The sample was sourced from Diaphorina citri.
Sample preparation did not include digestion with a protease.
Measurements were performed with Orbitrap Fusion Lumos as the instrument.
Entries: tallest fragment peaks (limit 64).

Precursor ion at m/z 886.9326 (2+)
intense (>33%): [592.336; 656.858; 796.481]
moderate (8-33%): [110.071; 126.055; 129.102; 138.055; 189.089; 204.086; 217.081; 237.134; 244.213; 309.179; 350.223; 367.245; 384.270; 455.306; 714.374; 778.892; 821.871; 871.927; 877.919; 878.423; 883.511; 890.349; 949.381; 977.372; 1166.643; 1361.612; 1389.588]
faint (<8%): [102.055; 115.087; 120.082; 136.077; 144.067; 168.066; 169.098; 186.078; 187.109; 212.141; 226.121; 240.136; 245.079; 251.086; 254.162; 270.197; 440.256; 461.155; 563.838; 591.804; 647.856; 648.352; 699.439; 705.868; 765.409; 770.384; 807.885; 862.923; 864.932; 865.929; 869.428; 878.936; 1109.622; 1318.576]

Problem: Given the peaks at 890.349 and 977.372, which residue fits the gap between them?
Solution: It works out to 87.023, which fits serine (S) (residue mass 87.032).

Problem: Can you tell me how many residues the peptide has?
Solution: Residue count: 16.

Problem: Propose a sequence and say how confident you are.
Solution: SEEDEGSRSPPFAPRL-[Amidated] - very strong

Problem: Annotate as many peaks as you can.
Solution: 102.055 imm(E), 120.082 imm(F), 169.098 internal AP, 189.089 a2, 217.081 b2, 254.162 internal PR, 270.197 y2-NH3, 367.245 y3-NH3, 384.270 y3, 455.306 y4, 461.155 b4, 592.336 y11 2+, 647.856 y12-H2O 2+, 648.352 y12-NH3 2+, 656.858 y12 2+, 699.439 y6, 705.868 y13-NH3 2+, 714.374 y13 2+, 770.384 y14-NH3 2+, 778.892 y14 2+, 796.481 y7, 821.871 b15 2+, 877.919 precursor-H2O 2+, 878.423 precursor-NH3 2+, 883.511 y8, 890.349 b8, 949.381 a9, 977.372 b9, 1109.622 y10-NH3, 1166.643 y11-NH3, 1389.588 b13

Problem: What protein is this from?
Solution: PBAN-type neuropeptides-like (LOC103516120, A0A1S4EJX7), residues 148 to 163 (shared; other genes: 1).

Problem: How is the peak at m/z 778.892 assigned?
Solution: m/z 778.892 is identified as y14 2+, representing the last 14 residues (EDEGSRSPPFAPRL), charge 2+.

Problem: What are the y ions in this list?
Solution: y3, y4, y6, y7, y8, y11, y12, y13 and y14.

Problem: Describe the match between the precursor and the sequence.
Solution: The m/z should be 886.9317 in theory, so the error is +1.0 ppm.